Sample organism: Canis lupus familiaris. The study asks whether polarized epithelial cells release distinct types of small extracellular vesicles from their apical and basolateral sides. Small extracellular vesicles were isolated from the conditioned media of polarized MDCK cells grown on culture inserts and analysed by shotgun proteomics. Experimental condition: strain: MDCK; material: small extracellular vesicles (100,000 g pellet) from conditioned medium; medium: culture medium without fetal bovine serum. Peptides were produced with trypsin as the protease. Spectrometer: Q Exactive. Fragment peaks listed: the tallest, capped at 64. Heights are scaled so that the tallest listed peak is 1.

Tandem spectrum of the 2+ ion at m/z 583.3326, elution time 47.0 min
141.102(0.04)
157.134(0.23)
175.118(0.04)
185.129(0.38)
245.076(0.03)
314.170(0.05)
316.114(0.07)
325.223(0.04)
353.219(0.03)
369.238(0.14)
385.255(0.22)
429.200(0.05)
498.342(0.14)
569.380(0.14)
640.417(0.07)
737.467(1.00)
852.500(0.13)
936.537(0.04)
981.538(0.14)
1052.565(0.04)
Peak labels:
a2	157.13
y1	175.12
b2	185.13
int ED	245.08
b3	314.17
int AED	316.11
int PAAL	353.22
y7 2+	369.24
y3	385.26
b4	429.20
y4	498.34
y5	569.38
y6	640.42
y7	737.47
y8	852.50
y9	981.54
y10	1052.57
Best candidate: LAEDPAALPLR
Confidence: 99%
Mods: none | Molecular formula: C52H88N14O16 | Calculated monoisotopic mass: 1164.6503 Da | Explained intensity: 96% | Cleavages seen: 9 of 10 | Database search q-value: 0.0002 | Precursor neutral mass: 1164.651 Da